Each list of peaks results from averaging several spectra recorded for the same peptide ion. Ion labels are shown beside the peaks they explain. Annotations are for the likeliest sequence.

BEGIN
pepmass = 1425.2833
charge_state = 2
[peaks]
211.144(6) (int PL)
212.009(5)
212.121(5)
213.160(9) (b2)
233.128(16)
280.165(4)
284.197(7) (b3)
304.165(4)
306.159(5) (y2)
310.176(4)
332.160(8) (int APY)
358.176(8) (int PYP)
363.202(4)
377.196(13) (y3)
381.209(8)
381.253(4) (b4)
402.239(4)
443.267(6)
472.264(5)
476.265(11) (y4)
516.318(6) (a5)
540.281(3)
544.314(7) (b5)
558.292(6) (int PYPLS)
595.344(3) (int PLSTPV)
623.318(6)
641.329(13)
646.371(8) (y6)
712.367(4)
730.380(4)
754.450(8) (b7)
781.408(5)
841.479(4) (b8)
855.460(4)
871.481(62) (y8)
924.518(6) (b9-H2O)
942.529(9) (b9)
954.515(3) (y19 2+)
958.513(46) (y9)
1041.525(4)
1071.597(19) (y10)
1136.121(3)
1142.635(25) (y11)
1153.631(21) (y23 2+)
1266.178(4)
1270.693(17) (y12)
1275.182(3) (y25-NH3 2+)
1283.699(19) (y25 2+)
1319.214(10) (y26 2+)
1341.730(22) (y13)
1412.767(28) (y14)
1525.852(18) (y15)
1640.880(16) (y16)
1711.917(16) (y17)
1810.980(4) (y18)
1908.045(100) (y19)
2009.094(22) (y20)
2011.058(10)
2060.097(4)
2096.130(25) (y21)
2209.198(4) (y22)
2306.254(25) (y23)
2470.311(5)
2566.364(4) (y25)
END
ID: VIAPYPLSTPVADIAAQALSPQGIVAMR (99%)
Modifications: none; Chemical formula: C129H213N33O37S; Calculated mass: 2848.5521 Da; Share of listed intensity explained: 83%; Protein: Histidinol-phosphate aminotransferase (hisC, P06986); Taxon: Escherichia coli; Residues whose order the peaks leave open: V1-I2, P21-Q22, G23-I24, M27-R28

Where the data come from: This one is from Escherichia coli. Ion dissociation was performed by HCD.